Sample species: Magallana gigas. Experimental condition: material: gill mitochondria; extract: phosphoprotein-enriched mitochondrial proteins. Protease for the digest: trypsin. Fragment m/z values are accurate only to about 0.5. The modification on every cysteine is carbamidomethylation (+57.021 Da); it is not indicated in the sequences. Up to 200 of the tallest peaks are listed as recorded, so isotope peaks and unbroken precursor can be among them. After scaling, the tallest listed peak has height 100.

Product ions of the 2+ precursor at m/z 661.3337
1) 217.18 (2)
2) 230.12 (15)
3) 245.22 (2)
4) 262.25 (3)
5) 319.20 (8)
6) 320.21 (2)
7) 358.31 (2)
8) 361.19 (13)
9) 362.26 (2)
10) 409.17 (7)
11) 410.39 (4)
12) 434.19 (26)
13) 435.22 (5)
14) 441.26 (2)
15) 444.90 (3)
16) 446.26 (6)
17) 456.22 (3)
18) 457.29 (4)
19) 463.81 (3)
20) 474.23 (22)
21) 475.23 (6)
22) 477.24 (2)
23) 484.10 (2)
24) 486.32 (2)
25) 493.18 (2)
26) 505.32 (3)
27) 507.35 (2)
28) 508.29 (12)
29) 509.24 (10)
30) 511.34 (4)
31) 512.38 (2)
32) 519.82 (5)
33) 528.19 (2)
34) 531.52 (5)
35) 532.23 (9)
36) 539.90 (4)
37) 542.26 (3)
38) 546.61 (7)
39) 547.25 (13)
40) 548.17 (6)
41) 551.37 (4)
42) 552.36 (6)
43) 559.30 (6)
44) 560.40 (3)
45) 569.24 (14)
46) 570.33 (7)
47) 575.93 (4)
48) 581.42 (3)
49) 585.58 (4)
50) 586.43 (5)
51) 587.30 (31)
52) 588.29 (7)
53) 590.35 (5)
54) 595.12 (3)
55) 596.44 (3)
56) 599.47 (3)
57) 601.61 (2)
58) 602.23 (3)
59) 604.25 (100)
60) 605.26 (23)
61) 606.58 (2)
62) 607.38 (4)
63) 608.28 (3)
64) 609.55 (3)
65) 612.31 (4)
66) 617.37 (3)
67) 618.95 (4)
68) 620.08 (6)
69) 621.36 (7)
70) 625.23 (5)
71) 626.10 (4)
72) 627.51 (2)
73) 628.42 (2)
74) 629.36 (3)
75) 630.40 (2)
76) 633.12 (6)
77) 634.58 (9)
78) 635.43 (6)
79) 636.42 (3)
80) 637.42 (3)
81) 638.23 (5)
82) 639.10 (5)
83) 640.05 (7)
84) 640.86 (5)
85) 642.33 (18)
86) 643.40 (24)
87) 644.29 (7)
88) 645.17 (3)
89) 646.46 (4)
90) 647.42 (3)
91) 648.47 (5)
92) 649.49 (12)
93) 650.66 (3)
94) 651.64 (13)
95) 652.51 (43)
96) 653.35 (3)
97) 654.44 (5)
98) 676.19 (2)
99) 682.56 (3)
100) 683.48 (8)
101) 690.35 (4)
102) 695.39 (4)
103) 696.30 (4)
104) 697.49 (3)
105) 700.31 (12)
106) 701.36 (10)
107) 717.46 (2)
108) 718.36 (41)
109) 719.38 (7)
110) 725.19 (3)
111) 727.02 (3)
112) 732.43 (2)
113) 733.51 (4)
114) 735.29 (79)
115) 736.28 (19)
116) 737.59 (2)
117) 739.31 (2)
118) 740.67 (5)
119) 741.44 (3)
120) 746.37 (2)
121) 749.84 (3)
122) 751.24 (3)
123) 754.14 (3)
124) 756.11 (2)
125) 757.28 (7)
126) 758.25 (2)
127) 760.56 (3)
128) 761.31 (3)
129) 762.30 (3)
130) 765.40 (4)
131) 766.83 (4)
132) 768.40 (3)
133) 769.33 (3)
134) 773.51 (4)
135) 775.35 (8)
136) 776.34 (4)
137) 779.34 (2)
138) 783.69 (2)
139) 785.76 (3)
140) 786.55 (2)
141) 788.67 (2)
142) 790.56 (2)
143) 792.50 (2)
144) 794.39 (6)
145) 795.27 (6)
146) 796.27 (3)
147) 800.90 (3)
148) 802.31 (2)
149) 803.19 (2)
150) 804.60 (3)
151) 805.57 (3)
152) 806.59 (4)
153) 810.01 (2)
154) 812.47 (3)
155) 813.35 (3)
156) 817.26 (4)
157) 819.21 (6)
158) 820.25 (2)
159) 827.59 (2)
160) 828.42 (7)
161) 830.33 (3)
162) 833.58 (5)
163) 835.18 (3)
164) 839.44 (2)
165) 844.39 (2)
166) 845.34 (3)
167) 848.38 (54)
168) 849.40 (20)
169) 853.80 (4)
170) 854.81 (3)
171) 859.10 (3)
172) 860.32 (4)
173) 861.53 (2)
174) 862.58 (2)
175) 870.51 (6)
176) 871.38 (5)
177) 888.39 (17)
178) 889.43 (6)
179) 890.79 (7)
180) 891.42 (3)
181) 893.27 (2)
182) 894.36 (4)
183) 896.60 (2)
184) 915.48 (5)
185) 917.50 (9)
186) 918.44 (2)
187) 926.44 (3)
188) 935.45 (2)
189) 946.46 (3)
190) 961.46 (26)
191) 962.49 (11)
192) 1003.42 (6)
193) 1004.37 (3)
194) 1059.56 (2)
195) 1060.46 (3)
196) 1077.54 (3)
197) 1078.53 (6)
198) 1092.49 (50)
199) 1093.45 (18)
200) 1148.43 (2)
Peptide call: TQMLLMGIDGSR (high, 99%)
PTMs: none | Monoisotopic mass: 1320.6530 Da | Precursor mass error: -0.1 ppm | Matched intensity: 52% | Bond coverage: 9 of 11 | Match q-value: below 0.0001 | Organism: Magallana gigas
Fragment matches:
- 230.12: b(2)
- 319.20: y(3)
- 361.19: b(3)
- 362.26: b(3) isotope
- 434.19: y(4)
- 435.22: y(4) isotope
- 456.22: b(4)-H2O
- 474.23: b(4)
- 475.23: b(4) isotope
- 547.25: y(5)
- 548.17: y(5) isotope
- 559.30: a(5)
- 569.24: b(5)-H2O
- 587.30: b(5)
- 588.29: b(5) isotope
- 604.25: y(6)
- 605.26: y(6) isotope
- 652.51: parent-H2O^2+
- 700.31: b(6)-H2O
- 718.36: b(6)
- 719.38: b(6) isotope
- 735.29: y(7)
- 736.28: y(7) isotope
- 775.35: b(7)
- 776.34: b(7) isotope
- 848.38: y(8)
- 849.40: y(8) isotope
- 888.39: b(8)
- 889.43: b(8) isotope
- 961.46: y(9)
- 962.49: y(9) isotope
- 1003.42: b(9)
- 1004.37: b(9) isotope
- 1060.46: b(10)
- 1092.49: y(10)
- 1093.45: y(10) isotope